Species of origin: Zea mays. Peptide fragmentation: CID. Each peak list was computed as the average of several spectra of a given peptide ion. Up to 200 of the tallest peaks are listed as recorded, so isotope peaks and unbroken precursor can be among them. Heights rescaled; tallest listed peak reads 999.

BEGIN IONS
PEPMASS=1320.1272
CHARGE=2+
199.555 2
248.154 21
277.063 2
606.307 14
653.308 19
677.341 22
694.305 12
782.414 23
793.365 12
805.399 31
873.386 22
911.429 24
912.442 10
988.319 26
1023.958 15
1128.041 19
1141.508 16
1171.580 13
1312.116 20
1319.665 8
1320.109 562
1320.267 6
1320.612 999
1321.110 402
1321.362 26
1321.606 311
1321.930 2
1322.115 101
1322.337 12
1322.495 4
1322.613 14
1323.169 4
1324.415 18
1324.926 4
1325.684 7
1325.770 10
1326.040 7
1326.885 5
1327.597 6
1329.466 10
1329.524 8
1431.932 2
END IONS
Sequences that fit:
1) HVDISTGYTPVLNTDDAYATQETK (prob. 90%)
Mods: none
Formula: C114H175N29O43
Theoretical neutral mass: 2638.2399 Da
Fragment ions: parent^2+ isotope at 1320.612; parent^2+ at 1320.109; parent^2+ 2nd isotope at 1321.110; parent^2+ 3rd isotope at 1321.606; y8 at 911.429; y6 at 677.341; b8 at 873.386; y2 at 248.154; b6 at 653.308; y10 at 1141.508; y5 at 606.307; y8 isotope at 912.442